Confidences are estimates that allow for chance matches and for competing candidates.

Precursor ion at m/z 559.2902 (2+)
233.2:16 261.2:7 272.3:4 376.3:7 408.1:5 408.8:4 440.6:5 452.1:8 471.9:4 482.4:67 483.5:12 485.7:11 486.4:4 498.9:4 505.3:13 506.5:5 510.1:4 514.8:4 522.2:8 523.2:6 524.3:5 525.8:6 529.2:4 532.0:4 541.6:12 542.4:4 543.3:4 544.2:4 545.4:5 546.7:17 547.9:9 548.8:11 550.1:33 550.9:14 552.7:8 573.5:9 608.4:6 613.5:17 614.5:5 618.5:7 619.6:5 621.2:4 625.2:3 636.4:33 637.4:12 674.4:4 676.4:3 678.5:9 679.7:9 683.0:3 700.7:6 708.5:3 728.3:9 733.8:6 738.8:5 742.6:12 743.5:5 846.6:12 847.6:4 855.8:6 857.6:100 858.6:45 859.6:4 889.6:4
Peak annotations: 272.3: y2 | 482.4: y4 | 613.5: y5 | 742.6: y6 | 857.6: y7 | 261.2: b2 | 376.3: b3 | 505.3: b4 | 636.4: b5 | 846.6: b7 | 233.2: a2 | 550.1: p-H2O++ | 483.5: y4 13C | 506.5: b4 13C | 614.5: y5 13C | 637.4: b5 13C | 743.5: y6 13C | 847.6: b7 13C | 858.6: y7 13C
Peptide: FIDEMPLPR (high)
Modified residues: none
Calculated monoisotopic mass: 1116.5638 Da
Precursor error: +1.9 ppm
Taxon: Selaginella moellendorffii
Measured neutral mass: 1116.566 Da
Residues the ladder does not order: F1-I2, P6-L7, P8-R9

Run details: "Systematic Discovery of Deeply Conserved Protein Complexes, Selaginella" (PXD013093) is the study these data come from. The origin of the sample is Selaginella moellendorffii. Conditions of this sample: run type: fraction series; material: green tissue; extract: native protein extract, size exclusion chromatography; fraction: SEC fraction 06. The proteins underwent trypsin digestion. The spectra were recorded on Orbitrap Fusion Lumos. Low-resolution MS/MS; allow 0.5 m/z on fragment masses.